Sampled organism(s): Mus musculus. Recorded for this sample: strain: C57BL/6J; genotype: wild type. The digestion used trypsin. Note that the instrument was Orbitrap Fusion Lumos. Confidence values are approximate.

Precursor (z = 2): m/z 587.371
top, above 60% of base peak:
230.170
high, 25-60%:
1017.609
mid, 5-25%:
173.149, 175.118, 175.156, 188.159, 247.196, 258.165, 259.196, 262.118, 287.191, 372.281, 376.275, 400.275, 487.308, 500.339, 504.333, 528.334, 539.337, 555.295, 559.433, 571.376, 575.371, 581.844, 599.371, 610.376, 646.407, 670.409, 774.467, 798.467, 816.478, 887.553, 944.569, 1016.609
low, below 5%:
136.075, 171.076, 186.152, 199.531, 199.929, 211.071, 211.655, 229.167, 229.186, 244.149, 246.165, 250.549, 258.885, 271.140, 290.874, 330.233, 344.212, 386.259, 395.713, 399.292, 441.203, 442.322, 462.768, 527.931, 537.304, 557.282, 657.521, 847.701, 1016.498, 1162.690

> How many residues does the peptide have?
Number of residues: 7.

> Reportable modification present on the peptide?
Yes (a TMT 6/10/11-plex tag on the N-terminus and a TMT 6/10/11-plex tag on K7).

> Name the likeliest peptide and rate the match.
{"[TMT6plex]-GLQAAQK[TMT6plex]": "99%"}

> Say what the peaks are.
230.170 is cleaved tag, 259.196 is a(1), 271.140 is int(QAA), 287.191 is b(1), 372.281 is a(2), 376.275 is y(1), 400.275 is b(2), 487.308 is y(2)-NH3, 500.339 is a(3), 504.333 is y(2), 528.334 is b(3), 571.376 is a(4), 575.371 is y(3), 599.371 is b(4), 646.407 is y(4), 670.409 is b(5), 774.467 is y(5), 798.467 is b(6), 887.553 is y(6)

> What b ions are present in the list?
b1, b2, b3, b4, b5 and b6.

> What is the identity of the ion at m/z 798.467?
The signal at m/z 798.467 is annotated b(6): the first 6 residues (GLQAAQ), charge 1+.